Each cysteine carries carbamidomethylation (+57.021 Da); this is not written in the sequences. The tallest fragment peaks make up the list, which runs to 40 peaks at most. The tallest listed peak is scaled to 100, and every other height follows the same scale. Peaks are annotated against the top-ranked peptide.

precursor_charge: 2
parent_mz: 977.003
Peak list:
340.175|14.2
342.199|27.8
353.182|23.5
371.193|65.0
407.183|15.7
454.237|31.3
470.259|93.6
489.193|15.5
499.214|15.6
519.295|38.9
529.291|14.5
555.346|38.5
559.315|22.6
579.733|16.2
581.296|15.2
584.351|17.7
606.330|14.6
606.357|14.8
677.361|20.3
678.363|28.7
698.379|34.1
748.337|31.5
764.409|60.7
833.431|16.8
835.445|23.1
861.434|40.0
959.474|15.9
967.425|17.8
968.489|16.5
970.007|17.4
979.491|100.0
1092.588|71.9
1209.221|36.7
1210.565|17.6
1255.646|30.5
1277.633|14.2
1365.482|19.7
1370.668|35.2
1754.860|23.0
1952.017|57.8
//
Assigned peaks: y9 979.491 | b4 470.259 | y10 1092.588 | b3 371.193 | y7 764.409 | b7 861.434 | y4 519.295 | y12 1370.668 | b6 698.379 | y11 1255.646 | b3-H2O 353.182 | y6 677.361 | precursor-NH3++ 968.489 | y5 606.330
Best candidate: LQEVLDYLTNSASLQMK [very high]
Monoisotopic mass: 1951.9925 Da | Explained intensity: 53% | Cleavages seen: 10 of 16 | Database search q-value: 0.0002 | Protein: NEDD8-activating enzyme E1 catalytic subunit (UBA3, Q8TBC4) | Species: Homo sapiens | Order taken from the database: L1-E3, T9-N10, L14-K17

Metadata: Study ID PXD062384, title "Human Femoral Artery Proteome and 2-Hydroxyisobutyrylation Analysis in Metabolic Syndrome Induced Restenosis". Source organism: Homo sapiens. Protein cleavage by trypsin. Run on timsTOF Pro. The software merged each recognised isotope cluster into one peak at charge 1.